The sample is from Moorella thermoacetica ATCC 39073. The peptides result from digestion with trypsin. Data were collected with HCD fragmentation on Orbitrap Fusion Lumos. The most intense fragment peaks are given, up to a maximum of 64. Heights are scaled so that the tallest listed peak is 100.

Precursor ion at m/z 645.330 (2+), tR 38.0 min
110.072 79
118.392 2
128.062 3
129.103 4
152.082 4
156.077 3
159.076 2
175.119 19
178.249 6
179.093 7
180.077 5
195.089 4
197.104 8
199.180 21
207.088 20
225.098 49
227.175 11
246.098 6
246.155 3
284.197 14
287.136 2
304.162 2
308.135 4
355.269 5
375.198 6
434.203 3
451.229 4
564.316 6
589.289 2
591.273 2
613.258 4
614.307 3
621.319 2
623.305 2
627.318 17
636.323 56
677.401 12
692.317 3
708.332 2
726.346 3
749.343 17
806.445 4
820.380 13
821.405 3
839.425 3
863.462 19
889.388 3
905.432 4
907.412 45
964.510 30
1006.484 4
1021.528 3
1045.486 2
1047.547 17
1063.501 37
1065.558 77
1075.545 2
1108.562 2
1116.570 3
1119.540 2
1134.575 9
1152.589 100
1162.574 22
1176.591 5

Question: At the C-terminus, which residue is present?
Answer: R, that is, arginine.

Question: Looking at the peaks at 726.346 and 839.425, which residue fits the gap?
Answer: Taking the difference yields 113.079, in agreement with leucine or isoleucine (L/I), residue mass 113.084.

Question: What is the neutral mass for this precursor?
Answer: 1288.645 Da, where the mass equals 2 times (m/z − 1.00728).

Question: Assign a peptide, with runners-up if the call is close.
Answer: HSTTGEILFER [0.99]

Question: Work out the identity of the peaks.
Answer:
ion	m/z
y1	175.119
y2	304.162
y3	451.229
y4	564.316
y5	677.401
y6	806.445
y7	863.462
y8	964.510
y9	1065.558
y10	1152.589
b2	225.098
b6	613.258
b7	726.346
b8	839.425
y2-NH3	287.136
y3-NH3	434.203
y9-H2O	1047.547
y10-H2O	1134.575
b2-H2O	207.088
b3-H2O	308.135
b7-H2O	708.332
a2	197.104
prec-H2O 2+	636.323
internal TG	159.076
Imm-H	110.072
Likely also present: ILGVSAGTTDEAR, 2+, precursor 645.34. Ions: b2 227.175, y2 246.155, b3 284.197, y3 375.198, y5 591.273, y6 692.317, y7 749.343, y8 820.380, y9 907.412, y10 1006.484, y11 1063.501, y12 1176.591